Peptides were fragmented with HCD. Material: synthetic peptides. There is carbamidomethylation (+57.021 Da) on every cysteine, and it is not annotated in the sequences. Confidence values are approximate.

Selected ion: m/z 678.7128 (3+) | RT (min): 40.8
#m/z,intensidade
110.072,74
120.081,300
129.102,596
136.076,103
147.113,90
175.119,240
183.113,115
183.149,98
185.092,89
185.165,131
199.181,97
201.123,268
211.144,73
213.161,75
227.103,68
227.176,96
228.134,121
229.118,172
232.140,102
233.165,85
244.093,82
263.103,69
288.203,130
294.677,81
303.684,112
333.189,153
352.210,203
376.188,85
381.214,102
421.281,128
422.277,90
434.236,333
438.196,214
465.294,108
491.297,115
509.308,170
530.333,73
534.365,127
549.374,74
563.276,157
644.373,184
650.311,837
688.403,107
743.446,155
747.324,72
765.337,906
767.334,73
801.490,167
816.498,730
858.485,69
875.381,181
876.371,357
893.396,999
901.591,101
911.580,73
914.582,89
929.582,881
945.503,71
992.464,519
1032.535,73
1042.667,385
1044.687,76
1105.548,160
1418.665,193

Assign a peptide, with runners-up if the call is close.
  KPPVSPPLLLVQDSETTGR (confidence 0.99)

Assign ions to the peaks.
y(1) 175.119, internal-PL-CO 183.149, internal-SP 185.092, internal-LV-CO 185.165, internal-LL-CO 199.181, internal-PL 211.144, internal-LV 213.161, internal-LL 227.176, internal-VQ 228.134, y(2) 232.140, internal-QD 244.093, b(6)-H2O++ 294.677, b(6)++ 303.684, y(3) 333.189, b(7)++ 352.210, internal-PPVS 381.214, internal-PPLL 421.281, b(4) 422.277, y(4) 434.236, y(8)-H2O++ 438.196, b(9)++ 465.294, b(5)-H2O 491.297, b(5) 509.308, internal-PPLLL 534.365, y(5) 563.276, y(6) 650.311, y(7)-H2O 747.324, y(7) 765.337, b(8) 816.498, y(8)-H2O 875.381, y(8)-NH3 876.371, y(8) 893.396, a(9) 901.591, b(9)-H2O 911.580, b(9) 929.582, y(9) 992.464, b(10) 1042.667, y(10) 1105.548